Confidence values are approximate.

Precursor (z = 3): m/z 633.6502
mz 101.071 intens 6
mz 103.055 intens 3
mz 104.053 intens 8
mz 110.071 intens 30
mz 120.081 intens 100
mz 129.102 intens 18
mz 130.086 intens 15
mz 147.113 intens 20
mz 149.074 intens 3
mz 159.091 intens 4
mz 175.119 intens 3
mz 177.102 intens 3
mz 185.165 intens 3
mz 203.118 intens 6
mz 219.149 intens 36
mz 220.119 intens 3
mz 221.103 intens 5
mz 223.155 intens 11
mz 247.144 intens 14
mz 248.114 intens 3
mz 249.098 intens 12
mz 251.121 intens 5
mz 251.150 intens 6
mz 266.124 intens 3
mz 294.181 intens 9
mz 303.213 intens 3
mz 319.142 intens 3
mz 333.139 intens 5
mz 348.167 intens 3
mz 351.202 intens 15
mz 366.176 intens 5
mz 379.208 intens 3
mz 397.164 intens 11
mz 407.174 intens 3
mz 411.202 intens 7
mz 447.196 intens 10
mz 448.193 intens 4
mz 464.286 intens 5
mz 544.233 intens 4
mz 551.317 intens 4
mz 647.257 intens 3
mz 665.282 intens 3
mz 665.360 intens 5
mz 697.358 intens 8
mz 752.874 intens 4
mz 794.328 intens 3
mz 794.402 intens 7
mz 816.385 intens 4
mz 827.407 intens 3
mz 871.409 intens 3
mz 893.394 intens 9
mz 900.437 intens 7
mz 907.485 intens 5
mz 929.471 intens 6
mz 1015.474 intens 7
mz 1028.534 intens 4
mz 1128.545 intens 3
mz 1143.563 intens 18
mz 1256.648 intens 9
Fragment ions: 147.113 [y1], 294.181 [y2], 351.202 [y3], 464.286 [y4], 551.317 [y5], 665.360 [y6], 816.385 [y7], 929.471 [y8], 1028.534 [y9], 1143.563 [y10], 1256.648 [y11], 697.358 [y12^2], 900.437 [y15^2], 247.144 [b2], 871.409 [b7], 129.102 [y1-H2O], 130.086 [y1-NH3], 752.874 [y13-NH3^2], 219.149 [a2], 223.155 [int HI-CO], 251.150 [int HI], 266.124 [int QH], 366.176 [int HID], 379.208 [int QHI], 397.164 [int MQH], 407.174 [int FMQ], 544.233 [int FMQH], 101.071 [immonium Q], 104.053 [immonium M], 110.071 [immonium H], 120.081 [immonium F]
Ranked matches:
  VFMQHIDVLENSLGFK with a sodium ion in place of a proton (+21.982 Da) (unlocalised) 0.90

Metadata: The sample under study is from Rattus norvegicus. Experimental condition: method: nanoLC-MS/MS, data-dependent acquisition, label-free. The protein sample was treated with trypsin for digestion.